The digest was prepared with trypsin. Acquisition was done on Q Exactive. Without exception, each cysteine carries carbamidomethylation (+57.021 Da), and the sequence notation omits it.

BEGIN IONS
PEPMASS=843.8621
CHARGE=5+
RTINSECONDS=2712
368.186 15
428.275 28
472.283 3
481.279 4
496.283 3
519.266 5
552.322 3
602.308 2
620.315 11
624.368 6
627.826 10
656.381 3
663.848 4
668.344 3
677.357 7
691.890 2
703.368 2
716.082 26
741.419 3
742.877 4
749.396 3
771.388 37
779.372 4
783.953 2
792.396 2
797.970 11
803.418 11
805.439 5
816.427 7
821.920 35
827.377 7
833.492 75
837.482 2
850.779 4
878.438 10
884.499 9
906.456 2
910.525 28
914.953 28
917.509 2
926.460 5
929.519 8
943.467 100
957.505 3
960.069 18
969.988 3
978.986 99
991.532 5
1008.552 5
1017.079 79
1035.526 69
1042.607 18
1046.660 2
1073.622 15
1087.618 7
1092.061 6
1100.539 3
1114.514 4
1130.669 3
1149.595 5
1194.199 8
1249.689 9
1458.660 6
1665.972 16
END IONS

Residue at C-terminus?
Arginine, written R.

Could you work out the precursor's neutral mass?
4214.274 Da, where the mass equals 5 times (m/z − 1.00728).

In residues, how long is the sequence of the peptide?
Its length is 40 residues.

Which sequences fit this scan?
GPNHLTPVILKPDVIAPGVNILAGWTGMVGPTDLDIDPRR (0.99)

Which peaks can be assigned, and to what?
  943.467 y17^2
  978.986 y18^2
  1017.079 b20^2
  833.492 b16^2
  1035.526 y19^2
  771.388 y14^2
  821.920 y15^2
  910.525 b18^2
  428.275 y3
  914.953 y16^2
  716.082 b21^3
  1042.607 b10
  960.069 b19^2
  1665.972 b16
  1073.622 b21^2
  797.970 b15^2
  620.315 b6
  627.826 y11^2
  884.499 y7
  929.519 b9
  1194.199 b24^2
  677.357 y12^2
  816.427 b8
  1092.061 y20^2
  1008.552 b20-17^2
  519.266 b5
  481.279 internal PGVNI
  850.779 y24^3
  742.877 y13^2
  741.419 b14^2
  656.381 y5
  668.344 y12-18^2
  969.988 y18-18^2
  906.456 y16-17^2
  602.308 b6-18
  691.890 b13^2

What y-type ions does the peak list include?
y3, y5, y7, y11, y12, y13, y14, y15, y16, y17, y18, y19, y20 and y24.

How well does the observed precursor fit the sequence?
The expected m/z is 843.8608, making the error +1.6 ppm.